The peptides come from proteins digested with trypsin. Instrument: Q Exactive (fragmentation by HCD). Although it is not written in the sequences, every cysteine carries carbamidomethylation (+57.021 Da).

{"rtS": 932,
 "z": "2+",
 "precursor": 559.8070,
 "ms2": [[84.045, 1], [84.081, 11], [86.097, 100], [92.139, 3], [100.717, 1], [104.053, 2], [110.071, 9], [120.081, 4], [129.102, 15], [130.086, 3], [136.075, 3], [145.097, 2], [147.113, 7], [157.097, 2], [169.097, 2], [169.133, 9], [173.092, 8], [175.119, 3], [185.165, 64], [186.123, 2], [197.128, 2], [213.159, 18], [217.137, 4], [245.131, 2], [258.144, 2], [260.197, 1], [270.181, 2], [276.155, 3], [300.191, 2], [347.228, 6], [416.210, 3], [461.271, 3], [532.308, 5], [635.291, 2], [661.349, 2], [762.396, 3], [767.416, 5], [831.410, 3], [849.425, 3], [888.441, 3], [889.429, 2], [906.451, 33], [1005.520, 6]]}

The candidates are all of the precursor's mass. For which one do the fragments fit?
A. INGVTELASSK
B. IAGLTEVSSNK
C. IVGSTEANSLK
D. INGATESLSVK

Option C, IVGSTEANSLK.

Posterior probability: 0.99
Matched peaks:
m/z 84.045: immonium E-H2O
m/z 84.081: immonium K-NH3
m/z 86.097: immonium L/I
m/z 129.102: y1-H2O
m/z 130.086: y1-NH3
m/z 147.113: y1
m/z 157.097: int. VG
m/z 185.165: a2
m/z 213.159: b2
m/z 258.144: y5-NH3(2+)
m/z 260.197: y2
m/z 270.181: b3
m/z 347.228: y3
m/z 416.210: y8-H2O(2+)
m/z 461.271: y4
m/z 532.308: y5
m/z 661.349: y6
m/z 762.396: y7
m/z 849.425: y8
m/z 888.441: y9-H2O
m/z 889.429: y9-NH3
m/z 906.451: y9
m/z 1005.520: y10